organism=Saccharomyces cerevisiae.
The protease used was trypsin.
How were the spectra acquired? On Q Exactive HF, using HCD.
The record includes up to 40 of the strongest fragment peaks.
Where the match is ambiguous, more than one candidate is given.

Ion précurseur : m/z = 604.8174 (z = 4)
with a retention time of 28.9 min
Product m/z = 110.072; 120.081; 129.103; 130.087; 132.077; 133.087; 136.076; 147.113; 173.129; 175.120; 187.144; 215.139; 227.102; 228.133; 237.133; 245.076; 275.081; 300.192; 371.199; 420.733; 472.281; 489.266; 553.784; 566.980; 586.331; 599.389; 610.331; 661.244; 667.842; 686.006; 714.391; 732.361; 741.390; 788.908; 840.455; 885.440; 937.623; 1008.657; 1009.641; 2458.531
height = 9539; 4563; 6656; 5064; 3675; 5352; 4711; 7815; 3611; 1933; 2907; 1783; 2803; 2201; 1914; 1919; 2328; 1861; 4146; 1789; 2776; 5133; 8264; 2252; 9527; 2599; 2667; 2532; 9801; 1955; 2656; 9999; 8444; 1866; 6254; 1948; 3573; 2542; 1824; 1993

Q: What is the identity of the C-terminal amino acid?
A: K (lysine).

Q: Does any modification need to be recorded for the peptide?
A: The answer is no.

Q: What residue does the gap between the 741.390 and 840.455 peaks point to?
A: A difference of 99.065 is observed; it matches valine (V), residue mass 99.068.

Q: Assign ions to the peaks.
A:
  147.113 y1
  741.390 y6
  371.199 y6^2+
  840.455 y7
  420.733 y7^2+
  237.133 b2
  489.266 b9^2+
  553.784 b10^2+
  610.331 b11^2+
  667.842 b12^2+
  732.361 b13^2+
  788.908 b14^2+
  686.006 b18^3+
  129.103 y1-H2O
  130.087 y1-NH3
  586.331 y5-H2O
  472.281 b4-H2O
  187.144 internal IT-CO
  215.139 internal IT
  245.076 internal DE
  110.072 immonium H

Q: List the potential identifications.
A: HVRPGITTDELDEIVHNETIK
Assignment confidence: 99%